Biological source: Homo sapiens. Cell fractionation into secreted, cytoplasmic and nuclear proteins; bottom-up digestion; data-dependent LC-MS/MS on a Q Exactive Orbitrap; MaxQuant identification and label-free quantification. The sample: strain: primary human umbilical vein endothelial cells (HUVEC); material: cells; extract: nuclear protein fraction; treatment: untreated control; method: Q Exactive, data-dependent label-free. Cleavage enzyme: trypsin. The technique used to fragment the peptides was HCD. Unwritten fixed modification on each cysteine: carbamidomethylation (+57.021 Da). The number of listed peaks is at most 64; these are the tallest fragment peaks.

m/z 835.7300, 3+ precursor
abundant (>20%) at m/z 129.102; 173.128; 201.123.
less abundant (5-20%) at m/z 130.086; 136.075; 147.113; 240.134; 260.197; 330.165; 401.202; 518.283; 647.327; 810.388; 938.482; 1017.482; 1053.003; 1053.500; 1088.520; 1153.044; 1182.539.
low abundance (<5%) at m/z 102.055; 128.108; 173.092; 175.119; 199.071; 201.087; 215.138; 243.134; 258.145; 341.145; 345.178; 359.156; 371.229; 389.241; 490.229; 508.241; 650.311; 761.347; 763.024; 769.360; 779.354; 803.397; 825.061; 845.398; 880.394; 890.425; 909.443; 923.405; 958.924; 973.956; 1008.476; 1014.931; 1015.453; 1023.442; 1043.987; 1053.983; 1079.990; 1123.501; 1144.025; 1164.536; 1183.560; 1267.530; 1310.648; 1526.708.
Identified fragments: 147.113 (y1 +K), 260.197 (y2 +I), 389.241 (y3 +E), 518.283 (y4 +E), 647.327 (y5 +E), 810.388 (y6 +Y), 938.482 (y7 +K), 1053.500 (y8 +D), 1182.539 (y9 +E), 1310.648 (y10 +K), 1526.708 (y12 +SE), 845.398 (y13^2+ +Y), 909.443 (y14^2+ +K), 973.956 (y15^2+ +E), 1017.482 (y16^2+ +S), 1053.003 (y17^2+ +A), 1088.520 (y18^2+ +A), 1153.044 (y19^2+ +E), 201.123 (b2 +SL), 330.165 (b3 +E), 401.202 (b4 +A), 1123.501 (b19^2+), 129.102 (y1-H2O), 130.086 (y1-NH3), 371.229 (y3-H2O), 1164.536 (y9-H2O), 1008.476 (y16-H2O^2+), 1043.987 (y17-H2O^2+), 1144.025 (y19-H2O^2+), 173.128 (a2), 173.092 (internal EA-CO), 201.087 (internal EA), 215.138 (internal LE-CO), 240.134 (internal EK-H2O), 243.134 (internal LE), 258.145 (internal EK), 345.178 (internal SEK), 359.156 (internal EAAS), 508.241 (internal SEKY), 102.055 (imm. E), 136.075 (imm. Y)
ID: SLEAASEKYSEKEDKYEEEIK, probability 0.90
Modifications: none
Formula: C108H169N25O43
Backbone bonds with an ion: 18 of 20
From protein: Tropomyosin alpha-4 chain (TPM4, P67936)
Protein's organism: Homo sapiens
Stretches of unproven order: S1-L2, S10-E11